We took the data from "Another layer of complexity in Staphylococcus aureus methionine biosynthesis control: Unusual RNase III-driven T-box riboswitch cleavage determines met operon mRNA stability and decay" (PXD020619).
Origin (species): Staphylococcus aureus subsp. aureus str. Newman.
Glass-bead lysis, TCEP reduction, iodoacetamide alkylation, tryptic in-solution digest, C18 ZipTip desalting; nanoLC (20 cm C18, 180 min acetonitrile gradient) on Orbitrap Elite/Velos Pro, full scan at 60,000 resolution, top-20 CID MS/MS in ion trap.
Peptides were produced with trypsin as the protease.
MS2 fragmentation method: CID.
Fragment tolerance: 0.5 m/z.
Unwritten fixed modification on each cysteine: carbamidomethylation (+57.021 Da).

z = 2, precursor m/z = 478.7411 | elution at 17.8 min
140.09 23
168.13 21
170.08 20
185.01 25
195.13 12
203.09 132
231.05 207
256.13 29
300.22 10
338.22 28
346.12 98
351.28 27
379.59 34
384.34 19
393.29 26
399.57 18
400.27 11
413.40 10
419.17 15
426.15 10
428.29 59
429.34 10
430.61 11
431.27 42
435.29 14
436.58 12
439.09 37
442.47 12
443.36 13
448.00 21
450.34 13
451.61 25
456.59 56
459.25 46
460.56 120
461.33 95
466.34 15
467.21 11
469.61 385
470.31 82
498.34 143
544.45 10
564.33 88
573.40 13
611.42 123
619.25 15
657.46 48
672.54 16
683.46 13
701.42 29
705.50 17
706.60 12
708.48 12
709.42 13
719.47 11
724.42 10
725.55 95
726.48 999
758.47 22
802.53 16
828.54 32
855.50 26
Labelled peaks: y2+ +TK(+8.01) (256.13) | y4+ +NQ (498.34) | y5+ +I (611.42) | y6+ +D (726.48) | y7+ +E (855.50) | y7++ (428.29) | b2+ +TE (231.05) | b3+ +D (346.12) | b4+ +I (459.25) | b6+ +NQ (701.42) | a2+ (203.09) | a4+ (431.27) | p-H2O++ (469.61)
Proposed peptides: {"TEDINQTK(+8.01)": 0.99}
Calculated mass: 955.4702 Da; Error: -2.7 ppm; Observed mass: 955.468 Da